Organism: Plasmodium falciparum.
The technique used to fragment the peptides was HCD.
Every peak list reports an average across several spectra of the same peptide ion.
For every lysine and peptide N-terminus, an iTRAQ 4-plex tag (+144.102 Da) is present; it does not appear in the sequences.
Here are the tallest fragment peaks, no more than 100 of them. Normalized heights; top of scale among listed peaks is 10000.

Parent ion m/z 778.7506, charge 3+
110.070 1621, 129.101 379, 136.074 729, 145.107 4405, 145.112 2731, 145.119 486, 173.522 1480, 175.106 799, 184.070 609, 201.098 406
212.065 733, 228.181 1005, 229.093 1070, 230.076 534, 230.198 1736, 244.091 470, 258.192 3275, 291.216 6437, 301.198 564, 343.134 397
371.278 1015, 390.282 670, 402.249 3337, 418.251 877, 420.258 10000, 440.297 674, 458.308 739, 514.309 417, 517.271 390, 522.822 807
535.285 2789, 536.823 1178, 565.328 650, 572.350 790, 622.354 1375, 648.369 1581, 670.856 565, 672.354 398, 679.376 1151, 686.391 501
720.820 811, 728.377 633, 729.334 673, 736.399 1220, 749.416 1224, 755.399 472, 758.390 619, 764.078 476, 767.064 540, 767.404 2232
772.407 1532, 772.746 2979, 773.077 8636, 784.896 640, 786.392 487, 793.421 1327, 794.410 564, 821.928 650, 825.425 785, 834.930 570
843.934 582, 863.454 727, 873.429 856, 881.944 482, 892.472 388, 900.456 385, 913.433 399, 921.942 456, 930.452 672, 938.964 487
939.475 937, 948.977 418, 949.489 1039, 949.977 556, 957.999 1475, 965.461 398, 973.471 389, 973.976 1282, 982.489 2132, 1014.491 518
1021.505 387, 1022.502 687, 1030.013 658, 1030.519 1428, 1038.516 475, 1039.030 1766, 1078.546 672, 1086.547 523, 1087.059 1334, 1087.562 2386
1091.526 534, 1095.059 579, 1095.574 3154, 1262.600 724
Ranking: {"LLSNNNKGNNNNTLDEK": 0.99}
Modified residues: only the fixed ones
Monoisotopic mass: 2333.2301 Da
Matched intensity: 68%
Stretches of unproven order: N6-K7
Identified fragments:
291.216,y1
420.258,y2
535.285,y3
648.369,y4
749.416,y5
863.454,y6
1091.526,y8
1262.600,y10
881.944,y13++
938.964,y14++
982.489,y15++
1039.030,y16++
258.192,b1
371.278,b2
458.308,b3
572.350,b4
686.391,b5
536.823,b7++
565.328,b8++
622.354,b9++
679.376,b10++
736.399,b11++
793.421,b12++
843.934,b13++
957.999,b15++
1022.502,b16++
402.249,y2-H2O
517.271,y3-H2O
873.429,y13-NH3++
930.452,y14-NH3++
973.471,y15-H2O++
973.976,y15-NH3++
1030.013,y16-H2O++
1030.519,y16-NH3++
440.297,b3-H2O
670.856,b10-NH3++
784.896,b12-NH3++
834.930,b13-H2O++
948.977,b15-H2O++
949.489,b15-NH3++
230.198,a1
772.746,parent-H2O+++
773.077,parent-NH3+++
201.098,int. NN-CO
229.093,int. NN
343.134,int. NNN
145.107,whole tag
939.475,y14++ M+1
949.977,b15-NH3++ M+1